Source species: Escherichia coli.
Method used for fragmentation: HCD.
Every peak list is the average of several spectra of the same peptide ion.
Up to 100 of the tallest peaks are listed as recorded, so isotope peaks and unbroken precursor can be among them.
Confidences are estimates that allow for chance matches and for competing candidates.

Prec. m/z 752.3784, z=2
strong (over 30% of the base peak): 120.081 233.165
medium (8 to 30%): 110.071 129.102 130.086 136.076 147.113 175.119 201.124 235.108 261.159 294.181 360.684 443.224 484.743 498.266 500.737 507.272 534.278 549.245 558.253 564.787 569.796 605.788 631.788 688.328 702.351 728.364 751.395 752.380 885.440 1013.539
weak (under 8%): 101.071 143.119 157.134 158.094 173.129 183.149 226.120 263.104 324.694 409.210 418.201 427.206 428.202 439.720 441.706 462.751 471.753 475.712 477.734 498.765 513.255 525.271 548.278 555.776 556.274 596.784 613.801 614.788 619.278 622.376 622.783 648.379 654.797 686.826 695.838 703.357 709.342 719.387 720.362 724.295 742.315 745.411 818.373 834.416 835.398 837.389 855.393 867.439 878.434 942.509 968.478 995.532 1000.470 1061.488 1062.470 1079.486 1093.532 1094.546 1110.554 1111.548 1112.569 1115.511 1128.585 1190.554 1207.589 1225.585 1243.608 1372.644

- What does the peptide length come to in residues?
  Its length is 13 residues.

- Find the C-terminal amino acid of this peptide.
  Lysine (K)

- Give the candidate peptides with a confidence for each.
  LFDDAGLILVDFK with a potassium ion in place of a proton (+37.956 Da); the site is not settled
Confidence in the match: 99%

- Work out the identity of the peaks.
  120.081 [immonium F], 129.102 [y1-H2O], 130.086 [y1-NH3], 147.113 [y1], 233.165 [a2], 235.108 [int. FD-CO], 261.159 [b2], 263.104 [int. FD], 294.181 [y2], 462.751 [y8-H2O²⁺], 471.753 [y8²⁺], 498.266 [y9-H2O²⁺], 498.765 [y9-H2O²⁺ iso1], 507.272 [y9²⁺], 555.776 [y10-H2O²⁺], 556.274 [y10-NH3²⁺], 564.787 [y10²⁺], 613.801 [y11-NH3²⁺], 619.278 [b6], 686.826 [y12-H2O²⁺], 695.838 [y12²⁺], 752.380 [precursor²⁺], 942.509 [y8], 995.532 [y9-H2O], 1013.539 [y9], 1110.554 [y10-H2O], 1111.548 [y10-NH3], 1112.569 [y10-NH3 iso1], 1128.585 [y10], 1225.585 [y11-H2O], 1243.608 [y11], 1372.644 [y12-H2O]